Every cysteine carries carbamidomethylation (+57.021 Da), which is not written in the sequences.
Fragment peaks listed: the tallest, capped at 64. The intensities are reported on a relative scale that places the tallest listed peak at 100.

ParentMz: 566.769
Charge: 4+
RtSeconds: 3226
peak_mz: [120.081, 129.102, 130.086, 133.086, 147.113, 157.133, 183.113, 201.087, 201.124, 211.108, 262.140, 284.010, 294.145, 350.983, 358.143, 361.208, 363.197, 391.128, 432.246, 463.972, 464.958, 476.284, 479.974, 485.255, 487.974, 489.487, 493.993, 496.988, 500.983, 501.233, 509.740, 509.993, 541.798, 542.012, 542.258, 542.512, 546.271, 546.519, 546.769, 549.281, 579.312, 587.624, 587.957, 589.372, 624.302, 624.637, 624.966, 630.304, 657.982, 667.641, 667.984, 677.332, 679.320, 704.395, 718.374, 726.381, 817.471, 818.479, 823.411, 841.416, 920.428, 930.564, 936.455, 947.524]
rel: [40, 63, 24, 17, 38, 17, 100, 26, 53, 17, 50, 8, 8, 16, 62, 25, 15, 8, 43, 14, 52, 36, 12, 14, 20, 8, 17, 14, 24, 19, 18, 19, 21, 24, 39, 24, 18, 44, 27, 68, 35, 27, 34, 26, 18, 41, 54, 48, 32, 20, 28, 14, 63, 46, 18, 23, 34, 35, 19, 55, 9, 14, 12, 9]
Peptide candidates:
  EVM[Oxidation]QDYRDELKDFFAVDK (prob. 99%)
Modified residues: oxidation on M3
Elemental formula: C100H150N24O34S
Calculated monoisotopic mass: 2263.0467 Da
Share of listed intensity explained: 47%
From protein: Condensin-2 complex subunit D3 (NCAPD3, P42695)
Protein's organism: Homo sapiens
Measured neutral mass: 2263.047 Da
Order not fixed by the main ion series: E1-V2, Y6-E9
Peak labels: 120.081 is imm F, 129.102 is y1-H2O, 130.086 is y1-NH3, 147.113 is y1, 201.124 is a2, 211.108 is b2-H2O, 262.140 is y2, 358.143 is b3-H2O, 361.208 is y3, 391.128 is internal M[Oxidation]QD, 432.246 is y4, 485.255 is y8 2+, 509.740 is y16 4+, 509.993 is y16 4+ M+1, 541.798 is y9 2+, 549.281 is y13 3+, 579.312 is y5, 587.624 is y14 3+, 587.957 is y14 3+ M+1, 630.304 is y15 3+, 679.320 is y16 3+, 726.381 is y6, 823.411 is y13 2+, 841.416 is y7, 936.455 is y15-NH3 2+

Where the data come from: The biological source of the sample is Homo sapiens. The proteins were cleaved with trypsin. The method of fragmentation was HCD.